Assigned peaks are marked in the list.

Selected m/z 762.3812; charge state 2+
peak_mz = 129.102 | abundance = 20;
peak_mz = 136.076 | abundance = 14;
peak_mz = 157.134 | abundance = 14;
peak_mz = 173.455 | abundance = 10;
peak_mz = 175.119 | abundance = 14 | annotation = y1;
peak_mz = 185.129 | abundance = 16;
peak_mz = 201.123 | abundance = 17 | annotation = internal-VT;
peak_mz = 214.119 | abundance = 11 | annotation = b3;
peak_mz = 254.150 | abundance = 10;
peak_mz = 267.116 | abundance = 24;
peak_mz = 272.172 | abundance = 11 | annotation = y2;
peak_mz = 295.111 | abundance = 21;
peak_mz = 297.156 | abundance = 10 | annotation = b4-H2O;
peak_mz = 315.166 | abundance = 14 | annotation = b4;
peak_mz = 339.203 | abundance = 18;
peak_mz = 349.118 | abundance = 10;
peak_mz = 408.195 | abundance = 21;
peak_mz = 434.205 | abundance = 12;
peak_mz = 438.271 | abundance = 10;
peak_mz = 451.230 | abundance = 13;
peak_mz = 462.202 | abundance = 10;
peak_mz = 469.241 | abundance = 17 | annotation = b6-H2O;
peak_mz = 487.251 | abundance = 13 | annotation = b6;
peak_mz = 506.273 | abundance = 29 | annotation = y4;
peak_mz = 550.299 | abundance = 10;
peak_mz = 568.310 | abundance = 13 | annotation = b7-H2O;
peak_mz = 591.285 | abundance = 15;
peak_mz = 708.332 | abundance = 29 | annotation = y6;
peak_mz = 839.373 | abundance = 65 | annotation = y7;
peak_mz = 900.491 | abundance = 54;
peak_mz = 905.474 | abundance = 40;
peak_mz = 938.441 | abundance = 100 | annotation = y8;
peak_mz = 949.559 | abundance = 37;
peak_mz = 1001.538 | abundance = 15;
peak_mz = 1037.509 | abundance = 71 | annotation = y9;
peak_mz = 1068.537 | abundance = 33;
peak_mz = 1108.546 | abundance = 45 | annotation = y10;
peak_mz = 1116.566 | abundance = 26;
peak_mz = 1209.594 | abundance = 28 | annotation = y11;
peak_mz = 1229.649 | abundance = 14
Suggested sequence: GGVTTAVVMSDFSPR
Reliability: 99%
Molecular formula: C65H106N18O22S
Matched intensity: 51%
Cleavages seen: 10 of 14
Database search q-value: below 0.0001
Source protein: Dihydroorotase (SMUL_1401, A0AA86AMT9)
Species: Sulfurospirillum multivorans
Precursor neutral mass: 1522.748 Da
Order taken from the database: G1-V3, S10-D11, F12-S13

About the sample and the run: Organisms in this study: Sulfurospirillum multivorans and Sulfurospirillum cavolei NBRC 109482. Recorded for this sample: material: cells; extract: crude extract, short SDS gel cleanup. Digestion of the proteins employed trypsin. Data were collected with HCD fragmentation on Orbitrap Fusion.